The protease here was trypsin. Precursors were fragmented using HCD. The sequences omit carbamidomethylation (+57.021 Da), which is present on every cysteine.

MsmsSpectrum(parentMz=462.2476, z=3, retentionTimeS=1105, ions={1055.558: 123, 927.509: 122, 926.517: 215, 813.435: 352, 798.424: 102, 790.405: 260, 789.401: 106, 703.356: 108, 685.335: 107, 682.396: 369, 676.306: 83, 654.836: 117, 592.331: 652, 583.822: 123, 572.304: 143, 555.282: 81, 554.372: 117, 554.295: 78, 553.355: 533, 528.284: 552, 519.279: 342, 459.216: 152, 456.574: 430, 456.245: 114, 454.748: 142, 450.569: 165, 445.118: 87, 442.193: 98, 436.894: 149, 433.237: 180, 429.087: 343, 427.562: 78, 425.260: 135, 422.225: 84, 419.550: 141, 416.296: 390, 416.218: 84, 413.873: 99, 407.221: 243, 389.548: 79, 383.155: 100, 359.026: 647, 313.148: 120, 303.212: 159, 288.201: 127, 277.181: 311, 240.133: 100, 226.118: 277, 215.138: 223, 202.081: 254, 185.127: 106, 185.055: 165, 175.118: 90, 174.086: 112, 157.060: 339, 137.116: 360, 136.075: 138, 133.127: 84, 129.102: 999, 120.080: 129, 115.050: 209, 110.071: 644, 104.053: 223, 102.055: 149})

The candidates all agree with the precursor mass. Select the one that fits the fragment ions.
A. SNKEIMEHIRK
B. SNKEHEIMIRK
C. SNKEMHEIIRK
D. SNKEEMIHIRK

SNKEIMEHIRK, listed as A. The number of matched b and y ions is 14 for A, 8 for B, 8 for C and 10 for D.

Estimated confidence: 99%
Annotation: 129.10 -> y1-H2O | 592.33 -> y9++ | 110.07 -> H immonium | 528.28 -> y8++ | 553.36 -> y4 | 456.57 -> precursor-NH3+++ | 416.30 -> y3 | 682.40 -> y5 | 813.44 -> y6 | 519.28 -> y8-H2O++ | 277.18 -> y4++ | 202.08 -> b2 | 407.22 -> y6++ | 104.05 -> M immonium | 926.52 -> y7 | 433.24 -> y10+++ | 185.06 -> b2-NH3 | 303.21 -> y2 | 459.22 -> b4 | 102.06 -> E immonium | 572.30 -> b5 | 583.82 -> y9-NH3++ | 1055.56 -> y8 | 313.15 -> b3-NH3 | 456.25 -> precursor-H2O+++ | 174.09 -> a2 | 685.34 -> b6-H2O | 442.19 -> b4-NH3 | 554.30 -> b5-H2O